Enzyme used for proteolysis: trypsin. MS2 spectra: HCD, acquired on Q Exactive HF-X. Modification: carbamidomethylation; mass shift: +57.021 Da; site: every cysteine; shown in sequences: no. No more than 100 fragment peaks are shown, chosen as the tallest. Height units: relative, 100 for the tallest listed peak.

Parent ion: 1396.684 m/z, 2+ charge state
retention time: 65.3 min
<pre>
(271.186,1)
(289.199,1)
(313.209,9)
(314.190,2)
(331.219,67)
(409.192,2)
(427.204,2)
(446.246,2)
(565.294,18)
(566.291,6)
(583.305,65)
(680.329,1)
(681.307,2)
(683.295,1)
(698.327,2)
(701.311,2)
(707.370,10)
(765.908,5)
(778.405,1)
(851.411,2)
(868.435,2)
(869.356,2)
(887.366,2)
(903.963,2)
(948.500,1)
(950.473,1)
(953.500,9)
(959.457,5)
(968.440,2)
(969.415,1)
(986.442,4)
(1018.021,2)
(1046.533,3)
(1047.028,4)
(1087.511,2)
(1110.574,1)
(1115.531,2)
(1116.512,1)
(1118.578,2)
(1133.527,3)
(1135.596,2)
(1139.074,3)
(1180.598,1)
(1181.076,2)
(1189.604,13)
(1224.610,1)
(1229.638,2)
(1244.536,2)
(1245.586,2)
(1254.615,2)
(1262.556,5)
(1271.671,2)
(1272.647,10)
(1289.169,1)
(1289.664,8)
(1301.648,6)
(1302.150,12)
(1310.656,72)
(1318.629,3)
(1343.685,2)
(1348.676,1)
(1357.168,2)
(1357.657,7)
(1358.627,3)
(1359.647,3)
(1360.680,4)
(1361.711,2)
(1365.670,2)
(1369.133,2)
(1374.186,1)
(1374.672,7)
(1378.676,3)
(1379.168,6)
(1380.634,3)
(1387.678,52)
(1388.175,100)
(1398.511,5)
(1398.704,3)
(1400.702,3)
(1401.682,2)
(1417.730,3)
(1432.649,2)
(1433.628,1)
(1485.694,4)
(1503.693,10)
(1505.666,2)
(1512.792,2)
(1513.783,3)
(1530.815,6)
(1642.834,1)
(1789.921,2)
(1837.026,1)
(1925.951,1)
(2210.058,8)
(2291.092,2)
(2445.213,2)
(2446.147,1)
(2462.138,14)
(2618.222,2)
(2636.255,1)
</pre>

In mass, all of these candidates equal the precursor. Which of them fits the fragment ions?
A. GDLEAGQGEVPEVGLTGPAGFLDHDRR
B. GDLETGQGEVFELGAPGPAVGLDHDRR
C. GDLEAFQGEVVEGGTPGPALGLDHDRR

It's B: GDLETGQGEVFELGAPGPAVGLDHDRR. Count the b and y ions that match: 9 for A, 27 for B and 10 for C.

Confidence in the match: secure
Ions assigned:
y2: 331.219
y3: 446.246
y4: 583.305
y5: 698.327
y7: 868.435
y10: 1135.596
y12: 1289.664
y14: 1417.730
y15: 1530.815
y15++: 765.908
y17++: 903.963
y18++: 953.500
y19++: 1018.021
y20++: 1046.533
y21++: 1110.574
y22++: 1139.074
y23++: 1189.604
y25++: 1310.656
b7: 701.311
b9: 887.366
b10: 986.442
b12: 1262.556
b14: 1432.649
b15: 1503.693
b23: 2210.058
b25: 2462.138
b26: 2618.222
y2-H2O: 313.209
y2-NH3: 314.190
y4-H2O: 565.294
y5-H2O: 680.329
y5-NH3: 681.307
y7-NH3: 851.411
y8-NH3: 950.473
y10-NH3: 1118.578
y12-H2O: 1271.671
y12-NH3: 1272.647
y13-NH3: 1343.685
y14-NH3: 1400.702
y15-H2O: 1512.792
y15-NH3: 1513.783
y16-NH3: 1642.834
y23-H2O++: 1180.598
y23-NH3++: 1181.076
y24-NH3++: 1245.586
y25-H2O++: 1301.648
y25-NH3++: 1302.150
y26-NH3++: 1359.647
b7-H2O: 683.295
b9-H2O: 869.356
b10-H2O: 968.440
b10-NH3: 969.415
b12-H2O: 1244.536
b15-H2O: 1485.694
parent-H2O++: 1387.678
parent-NH3++: 1388.175
internal HDR: 409.192
y20++ iso1: 1047.028